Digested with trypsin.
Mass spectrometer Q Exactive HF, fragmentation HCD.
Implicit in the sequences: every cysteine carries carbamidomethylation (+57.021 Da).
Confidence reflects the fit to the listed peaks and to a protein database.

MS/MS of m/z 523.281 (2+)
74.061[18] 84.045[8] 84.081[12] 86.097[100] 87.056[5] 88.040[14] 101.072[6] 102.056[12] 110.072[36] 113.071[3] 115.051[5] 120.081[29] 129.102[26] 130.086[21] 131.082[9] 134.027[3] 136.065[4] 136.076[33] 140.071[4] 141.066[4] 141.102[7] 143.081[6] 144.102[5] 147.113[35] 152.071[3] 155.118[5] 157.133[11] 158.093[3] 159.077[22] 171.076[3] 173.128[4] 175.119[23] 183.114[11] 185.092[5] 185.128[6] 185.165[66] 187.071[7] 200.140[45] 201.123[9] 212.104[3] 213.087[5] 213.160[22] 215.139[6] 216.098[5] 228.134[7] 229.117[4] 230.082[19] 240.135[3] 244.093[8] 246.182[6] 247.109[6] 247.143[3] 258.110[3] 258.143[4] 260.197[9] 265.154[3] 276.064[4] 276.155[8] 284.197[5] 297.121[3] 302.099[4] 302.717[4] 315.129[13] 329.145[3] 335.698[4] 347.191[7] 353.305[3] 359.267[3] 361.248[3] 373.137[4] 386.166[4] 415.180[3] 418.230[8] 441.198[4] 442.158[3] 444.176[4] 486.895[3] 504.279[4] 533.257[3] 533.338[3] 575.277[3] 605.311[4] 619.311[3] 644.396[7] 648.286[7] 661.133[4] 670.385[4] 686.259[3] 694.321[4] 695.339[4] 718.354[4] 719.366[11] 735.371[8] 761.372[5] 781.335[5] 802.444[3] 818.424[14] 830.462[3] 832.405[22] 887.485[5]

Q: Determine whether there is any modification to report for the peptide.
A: No modification to report.

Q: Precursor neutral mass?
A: 1044.547 Da = 2 × (m/z − 1.00728).

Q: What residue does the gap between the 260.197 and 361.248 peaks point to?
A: Gap 101.051: threonine (T), residue mass 101.048.

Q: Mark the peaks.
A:
86.097 immonium L/I
200.140 a2
147.113 y1
129.102 y1-H2O
130.086 y1-NH3
74.061 immonium T
88.040 immonium D
818.424 y7
84.081 immonium K-NH3
102.056 immonium E
260.197 y2
84.045 immonium E-H2O
228.134 b2
87.056 a1
605.311 y5
329.145 int(VND)
361.248 y3

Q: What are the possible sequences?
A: {"NLVNDETLK": 0.90}
Further peaks fit a co-eluting peptide: VIAIDDAAEK (2+), giving b2 213.160, y2 276.155, b3 284.197, y3 347.191, y4 418.230, y5 533.257, y6 648.286, y7 761.372, y8 832.405